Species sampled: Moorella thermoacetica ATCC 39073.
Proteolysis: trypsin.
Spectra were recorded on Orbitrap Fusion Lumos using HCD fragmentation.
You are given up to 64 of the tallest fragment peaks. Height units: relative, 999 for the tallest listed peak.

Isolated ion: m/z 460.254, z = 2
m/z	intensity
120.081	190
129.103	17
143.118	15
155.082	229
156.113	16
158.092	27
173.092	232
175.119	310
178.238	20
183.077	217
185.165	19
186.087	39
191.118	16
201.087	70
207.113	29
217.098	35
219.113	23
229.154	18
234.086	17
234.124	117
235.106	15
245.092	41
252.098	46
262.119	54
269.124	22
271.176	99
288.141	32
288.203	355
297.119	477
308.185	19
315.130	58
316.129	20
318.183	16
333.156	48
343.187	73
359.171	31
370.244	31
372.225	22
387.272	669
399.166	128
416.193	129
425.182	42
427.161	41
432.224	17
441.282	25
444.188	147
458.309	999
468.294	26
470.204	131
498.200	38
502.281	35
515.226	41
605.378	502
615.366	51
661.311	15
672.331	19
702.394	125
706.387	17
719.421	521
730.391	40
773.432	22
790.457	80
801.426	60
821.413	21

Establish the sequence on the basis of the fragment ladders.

Precursor m/z 460.254 at 2+ works out to 918.493 Da neutral mass.

y ions: C-terminus first, starting mass water plus a proton (19.018):
y1 175.119: +156.101 = R
y2 288.203: +113.084 = L/I
y3 387.272: +99.069 = V
y4 458.309: +71.037 = A
y5 605.378: +147.069 = F
y6 719.421: +114.043 = N
y7 790.457: +71.036 = A
What remains between the final y ion and the whole peptide (MH+)? 129.04 = E

b fragments, read from the N-terminus, starting with one proton (1.007):
b2 201.087: +200.080 = a gap consistent with A + E
b3 315.130: +114.043 = N

Record: peptide EANFAVLR, matched; mass 918.492 Da, calculated. Caveat: nothing in these steps tells L from I.

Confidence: 0.99
Marked peaks:
ion	m/z
imm. F	120.08
y1-17	158.09
a2	173.09
y1	175.12
b2-18	183.08
int(AN)	186.09
int(FA-28)	191.12
b2	201.09
int(FA)	219.11
int(NF-28)	234.12
int(NF)	262.12
y2-17	271.18
y2	288.20
b3-18	297.12
b3	315.13
int(FAV)	318.18
int(ANF)	333.16
y3-17	370.24
y3	387.27
int(NFAV)	432.22
y4-17	441.28
b4-18	444.19
y4	458.31
b5-18	515.23
y5	605.38
y6-17	702.39
y6	719.42
y7-17	773.43
y7	790.46